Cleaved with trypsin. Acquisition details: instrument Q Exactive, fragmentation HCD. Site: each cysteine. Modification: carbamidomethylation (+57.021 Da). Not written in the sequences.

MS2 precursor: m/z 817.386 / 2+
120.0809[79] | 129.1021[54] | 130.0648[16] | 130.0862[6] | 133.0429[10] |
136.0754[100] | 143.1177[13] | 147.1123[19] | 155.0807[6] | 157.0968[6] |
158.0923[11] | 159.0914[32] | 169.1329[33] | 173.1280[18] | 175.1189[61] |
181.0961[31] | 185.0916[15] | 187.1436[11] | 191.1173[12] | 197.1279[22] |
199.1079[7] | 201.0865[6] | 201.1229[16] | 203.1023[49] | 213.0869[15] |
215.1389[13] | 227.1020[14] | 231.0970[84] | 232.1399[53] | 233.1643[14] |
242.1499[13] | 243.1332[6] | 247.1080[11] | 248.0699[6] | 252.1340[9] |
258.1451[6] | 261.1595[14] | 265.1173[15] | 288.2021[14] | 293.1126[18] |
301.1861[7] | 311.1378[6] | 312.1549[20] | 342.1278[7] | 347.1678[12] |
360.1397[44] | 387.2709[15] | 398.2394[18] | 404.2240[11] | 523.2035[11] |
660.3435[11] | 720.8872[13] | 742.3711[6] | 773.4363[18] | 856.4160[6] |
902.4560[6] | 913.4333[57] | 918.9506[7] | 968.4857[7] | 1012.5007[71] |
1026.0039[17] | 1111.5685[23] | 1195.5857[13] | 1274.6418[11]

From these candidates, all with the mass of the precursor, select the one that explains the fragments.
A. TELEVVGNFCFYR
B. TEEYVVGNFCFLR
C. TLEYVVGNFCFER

Result: B, TEEYVVGNFCFLR.

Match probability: 99%
Peaks accounted for: 136.0754 (immonium Y) | 231.0970 (b2) | 120.0809 (immonium F) | 1012.5007 (y8) | 175.1189 (y1) | 913.4333 (y7) | 129.1021 (VG-CO internal) | 203.1023 (a2) | 360.1397 (b3) | 1111.5685 (y9) | 293.1126 (EY internal) | 213.0869 (b2-H2O) | 265.1173 (EY-CO internal) | 233.1643 (FL-CO internal) | 288.2021 (y2) | 261.1595 (FL internal) | 523.2035 (b4) | 1274.6418 (y10) | 158.0923 (y1-NH3) | 133.0429 (immonium C(cam)) | 342.1278 (b3-H2O) | 742.3711 (y5) | 856.4160 (y6) | 157.0968 (VG internal)